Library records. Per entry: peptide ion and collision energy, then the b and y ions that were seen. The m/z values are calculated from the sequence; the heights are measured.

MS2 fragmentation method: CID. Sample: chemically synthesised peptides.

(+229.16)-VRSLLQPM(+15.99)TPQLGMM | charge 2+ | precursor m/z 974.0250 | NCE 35
329.239 (rel. int. 3) [b_1]; 451.204 (rel. int. 4) [y_4]; 485.340 (rel. int. 4) [b_2]; 512.329 (rel. int. 1) [b_7++]; 572.372 (rel. int. 7) [b_3]
579.263 (rel. int. 1) [y_5]; 636.371 (rel. int. 3) [b_9++]; 676.316 (rel. int. 19) [y_6]; 684.897 (rel. int. 4) [b_10++]; 685.456 (rel. int. 14) [b_4]
748.926 (rel. int. 12) [b_11++]; 777.363 (rel. int. 10) [y_7]; 798.540 (rel. int. 21) [b_5]; 805.469 (rel. int. 21) [b_12++]; 833.979 (rel. int. 31) [b_13++]
899.499 (rel. int. 35) [b_14++]; 924.399 (rel. int. 8) [y_8]; 926.598 (rel. int. 100) [b_6]; 1021.452 (rel. int. 31) [y_9]; 1023.651 (rel. int. 8) [b_7]
1149.510 (rel. int. 3) [y_10]; 1170.687 (rel. int. 4) [b_8]; 1271.734 (rel. int. 11) [b_9]

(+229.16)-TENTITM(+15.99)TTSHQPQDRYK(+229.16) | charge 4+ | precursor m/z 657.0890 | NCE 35
348.224 (rel. int. 20) [y_3++]; 376.276 (rel. int. 13) [y_1]; 434.237 (rel. int. 13) [y_8+++]; 460.260 (rel. int. 13) [b_2]; 463.247 (rel. int. 13) [y_9+++]
496.930 (rel. int. 13) [y_10+++]; 518.293 (rel. int. 80) [y_6++]; 530.613 (rel. int. 13) [y_11+++]; 539.339 (rel. int. 13) [y_2]; 574.303 (rel. int. 33) [b_3]
579.624 (rel. int. 27) [y_12+++]; 582.322 (rel. int. 40) [y_7++]; 613.307 (rel. int. 80) [y_13+++]; 650.852 (rel. int. 20) [y_8++]; 675.351 (rel. int. 80) [b_4]
694.368 (rel. int. 100) [y_9++]; 695.440 (rel. int. 33) [y_3]; 696.339 (rel. int. 13) [b_16+++]; 722.699 (rel. int. 13) [y_16+++]; 731.856 (rel. int. 7) [b_11++]
744.891 (rel. int. 93) [y_10++]; 788.435 (rel. int. 67) [b_5]; 795.415 (rel. int. 100) [y_11++]; 868.933 (rel. int. 20) [y_12++]; 889.483 (rel. int. 27) [b_6]
908.441 (rel. int. 7) [b_14++]; 919.457 (rel. int. 73) [y_13++]; 965.954 (rel. int. 13) [b_15++]; 1035.578 (rel. int. 13) [y_6]; 1036.518 (rel. int. 13) [b_7]

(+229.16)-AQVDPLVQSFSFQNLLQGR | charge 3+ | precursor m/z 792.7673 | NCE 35
232.140 (rel. int. 8) [y_2]; 293.687 (rel. int. 1) [y_5++]; 301.207 (rel. int. 5) [b_1]; 360.199 (rel. int. 16) [y_3]; 414.738 (rel. int. 4) [y_7++]
429.266 (rel. int. 2) [b_2]; 473.283 (rel. int. 29) [y_4]; 528.334 (rel. int. 8) [b_3]; 531.788 (rel. int. 4) [y_9++]; 586.367 (rel. int. 13) [y_5]
605.322 (rel. int. 5) [y_10++]; 643.361 (rel. int. 19) [b_4]; 648.838 (rel. int. 17) [y_11++]; 700.410 (rel. int. 20) [y_6]; 712.868 (rel. int. 6) [y_12++]
740.414 (rel. int. 14) [b_5]; 762.402 (rel. int. 26) [y_13++]; 818.944 (rel. int. 8) [y_14++]; 828.469 (rel. int. 14) [y_7]; 853.498 (rel. int. 21) [b_6]
867.470 (rel. int. 6) [y_15++]; 924.984 (rel. int. 4) [y_16++]; 952.567 (rel. int. 100) [b_7]; 974.518 (rel. int. 4) [y_17++]; 975.537 (rel. int. 17) [y_8]
1038.547 (rel. int. 5) [y_18++]; 1062.569 (rel. int. 13) [y_9]; 1080.625 (rel. int. 14) [b_8]; 1167.657 (rel. int. 5) [b_9]; 1209.637 (rel. int. 71) [y_10]
1296.670 (rel. int. 2) [y_11]; 1314.725 (rel. int. 7) [b_10]; 1401.758 (rel. int. 1) [b_11]; 1424.728 (rel. int. 3) [y_12]; 1548.826 (rel. int. 1) [b_12]
1676.885 (rel. int. 1) [b_13]